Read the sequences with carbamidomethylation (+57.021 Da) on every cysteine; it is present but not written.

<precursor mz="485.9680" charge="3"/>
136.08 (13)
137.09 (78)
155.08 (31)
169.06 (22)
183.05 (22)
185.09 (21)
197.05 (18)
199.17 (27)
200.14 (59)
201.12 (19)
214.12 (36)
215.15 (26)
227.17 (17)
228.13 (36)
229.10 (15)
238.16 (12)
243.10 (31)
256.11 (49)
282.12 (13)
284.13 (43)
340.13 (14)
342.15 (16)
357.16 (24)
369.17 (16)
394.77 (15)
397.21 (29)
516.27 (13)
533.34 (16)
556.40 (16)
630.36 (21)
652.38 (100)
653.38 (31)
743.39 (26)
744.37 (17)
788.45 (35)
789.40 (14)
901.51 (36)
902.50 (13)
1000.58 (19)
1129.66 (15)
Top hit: VNLEVIK(+8)PWITK(+8) (almost certain)
Formula: C57[13C]12H114N12[15N]4O17
Monoisotopic mass: 1454.8832 Da
Mass error: -0.7 ppm
Explained intensity: 50%
Protein: Serine/arginine repetitive matrix protein 1 (SRRM1, Q8IYB3)
Position in protein: 43-54
Observed mass: 1454.882 Da
Fragment annotation:
y5	652.38
y1-H2O	137.09
y2	256.11
y7 or b8	901.51
b2	214.12
y6	788.45
y5 iso1	653.38
y1	155.08
y3^2	185.09
y8	1000.58
b2-NH3	197.05
y3	369.17
y9-H2O^2	556.40
y9	1129.66
y6^2	394.77
y6 iso1	789.40
y2-H2O	238.16

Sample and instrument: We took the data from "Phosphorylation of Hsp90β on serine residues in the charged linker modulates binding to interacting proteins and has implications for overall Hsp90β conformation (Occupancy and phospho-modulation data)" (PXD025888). Organism: Homo sapiens. Which instrument? Orbitrap Fusion. Fragment masses are of low resolution, good to about 0.5 m/z.